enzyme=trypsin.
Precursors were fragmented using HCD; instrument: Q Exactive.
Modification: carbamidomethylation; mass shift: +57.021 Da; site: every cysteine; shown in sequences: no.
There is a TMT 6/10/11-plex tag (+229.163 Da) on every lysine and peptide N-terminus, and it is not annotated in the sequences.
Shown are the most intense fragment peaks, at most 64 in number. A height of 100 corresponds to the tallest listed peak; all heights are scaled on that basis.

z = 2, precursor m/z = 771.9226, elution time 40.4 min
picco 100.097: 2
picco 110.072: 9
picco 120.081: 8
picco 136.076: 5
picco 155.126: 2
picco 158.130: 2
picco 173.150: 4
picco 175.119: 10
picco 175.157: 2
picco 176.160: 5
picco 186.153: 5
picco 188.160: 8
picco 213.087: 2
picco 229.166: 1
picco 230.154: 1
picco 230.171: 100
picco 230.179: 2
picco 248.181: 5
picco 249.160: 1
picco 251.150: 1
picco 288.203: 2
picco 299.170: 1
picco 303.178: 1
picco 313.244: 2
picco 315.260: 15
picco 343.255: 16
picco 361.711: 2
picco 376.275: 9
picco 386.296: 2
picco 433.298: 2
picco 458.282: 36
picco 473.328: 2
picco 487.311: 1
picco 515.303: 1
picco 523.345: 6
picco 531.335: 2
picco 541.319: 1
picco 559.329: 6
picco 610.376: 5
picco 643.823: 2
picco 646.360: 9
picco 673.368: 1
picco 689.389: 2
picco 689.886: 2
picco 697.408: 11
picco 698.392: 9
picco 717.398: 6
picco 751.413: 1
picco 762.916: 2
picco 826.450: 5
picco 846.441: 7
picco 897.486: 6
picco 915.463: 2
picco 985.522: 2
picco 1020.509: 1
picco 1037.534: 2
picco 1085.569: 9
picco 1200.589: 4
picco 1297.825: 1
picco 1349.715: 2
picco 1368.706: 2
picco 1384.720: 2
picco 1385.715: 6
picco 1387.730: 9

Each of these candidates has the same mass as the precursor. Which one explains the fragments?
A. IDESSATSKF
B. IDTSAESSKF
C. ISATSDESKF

The answer is B. Matching the b and y ions to the spectrum gives 8 for A, 15 for B and 6 for C.

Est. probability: 99%
Ion assignments:
ion	m/z
y2	523.35
y3	610.38
y4	697.41
y5	826.45
y6	897.49
y8	1085.57
y9	1200.59
b1	343.26
b2	458.28
b3	559.33
b4	646.36
b5	717.40
b6	846.44
b8	1020.51
b9²⁺	689.39
b3-H2O	541.32
b7-H2O	915.46
a1	315.26
a3	531.34
precursor-H2O²⁺	762.92
Imm-F	120.08
intact tag	230.17
b9²⁺ iso1	689.89